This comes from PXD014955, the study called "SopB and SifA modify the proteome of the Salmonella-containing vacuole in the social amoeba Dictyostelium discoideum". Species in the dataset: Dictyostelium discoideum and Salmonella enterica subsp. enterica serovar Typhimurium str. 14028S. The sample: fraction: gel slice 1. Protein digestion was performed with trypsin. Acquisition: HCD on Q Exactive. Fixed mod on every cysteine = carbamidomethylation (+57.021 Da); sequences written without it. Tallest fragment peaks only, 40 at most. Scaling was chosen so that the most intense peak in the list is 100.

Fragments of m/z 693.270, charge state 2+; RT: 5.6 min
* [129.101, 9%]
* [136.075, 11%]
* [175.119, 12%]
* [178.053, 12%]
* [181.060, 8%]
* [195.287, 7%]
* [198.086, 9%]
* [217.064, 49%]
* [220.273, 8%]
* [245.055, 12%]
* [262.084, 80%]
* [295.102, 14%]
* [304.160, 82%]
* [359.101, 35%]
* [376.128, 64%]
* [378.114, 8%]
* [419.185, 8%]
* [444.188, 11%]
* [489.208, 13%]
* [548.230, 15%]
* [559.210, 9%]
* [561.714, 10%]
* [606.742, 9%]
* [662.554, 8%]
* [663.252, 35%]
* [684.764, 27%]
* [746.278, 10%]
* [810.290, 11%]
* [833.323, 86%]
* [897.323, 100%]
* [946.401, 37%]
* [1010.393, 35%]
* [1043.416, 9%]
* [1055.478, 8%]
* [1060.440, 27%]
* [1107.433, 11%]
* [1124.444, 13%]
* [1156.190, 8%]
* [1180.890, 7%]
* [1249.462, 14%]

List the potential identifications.
M(+15.99)NNLSM(+15.99)DEDER (prob. 99%)

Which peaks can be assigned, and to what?
| m/z | ion |
|---|---|
| 175.119 | y1 |
| 198.086 | b2-CH4SO |
| 245.055 | b2-NH3 |
| 262.084 | b2 |
| 304.160 | y2 |
| 359.101 | b3-NH3 |
| 376.128 | b3 |
| 419.185 | y3 |
| 489.208 | b4 |
| 548.230 | y4 |
| 559.210 | b5-NH3 |
| 663.252 | y5 |
| 684.764 | prec-NH3++ |
| 810.290 | y6 |
| 833.323 | y7-CH4SO |
| 897.323 | y7 |
| 946.401 | y8-CH4SO |
| 1010.393 | y8 |
| 1107.433 | y9-NH3 |
| 1124.444 | y9 |

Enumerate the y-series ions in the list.
y1, y2, y3, y4, y5, y6, y7, y8 and y9.

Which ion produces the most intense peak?
The peak at m/z 897.323 comes from y7, that is, the last 7 residues (SMDEDER), charge 1+.